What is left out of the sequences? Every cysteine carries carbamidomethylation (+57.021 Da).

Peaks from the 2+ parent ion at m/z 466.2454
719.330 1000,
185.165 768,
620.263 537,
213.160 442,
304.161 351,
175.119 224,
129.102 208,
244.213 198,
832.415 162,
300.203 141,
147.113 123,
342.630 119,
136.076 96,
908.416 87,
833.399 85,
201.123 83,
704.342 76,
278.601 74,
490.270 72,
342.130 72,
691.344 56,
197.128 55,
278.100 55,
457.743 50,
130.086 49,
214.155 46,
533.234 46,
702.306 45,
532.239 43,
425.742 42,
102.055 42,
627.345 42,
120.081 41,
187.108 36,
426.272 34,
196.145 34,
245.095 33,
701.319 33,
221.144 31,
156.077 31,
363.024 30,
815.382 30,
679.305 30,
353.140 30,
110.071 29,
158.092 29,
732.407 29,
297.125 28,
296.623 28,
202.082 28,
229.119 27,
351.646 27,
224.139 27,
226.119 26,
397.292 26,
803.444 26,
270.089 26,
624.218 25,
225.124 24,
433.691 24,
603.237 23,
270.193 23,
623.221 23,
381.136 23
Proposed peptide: VLVSNDER (confidence 0.99)
Modified residues: none | Molecular formula: C38H66N12O15 | Calculated mass: 930.4771 Da | Explained intensity: 59% | Precursor neutral mass: 930.476 Da | Order not shown by the fragments: N5-D6
Annotated peaks: 175.119 -> y1, 304.161 -> y2, 533.234 -> y4, 620.263 -> y5, 719.330 -> y6, 832.415 -> y7, 213.160 -> b2, 158.092 -> y1-NH3, 603.237 -> y5-NH3, 701.319 -> y6-H2O, 702.306 -> y6-NH3, 815.382 -> y7-NH3, 185.165 -> a2, 187.108 -> int(VS), 202.082 -> int(SN), 102.055 -> imm. E

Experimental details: organism=Entamoeba histolytica HM-1:IMSS. The protease here was trypsin. Mass spectrometer: Orbitrap Fusion Lumos.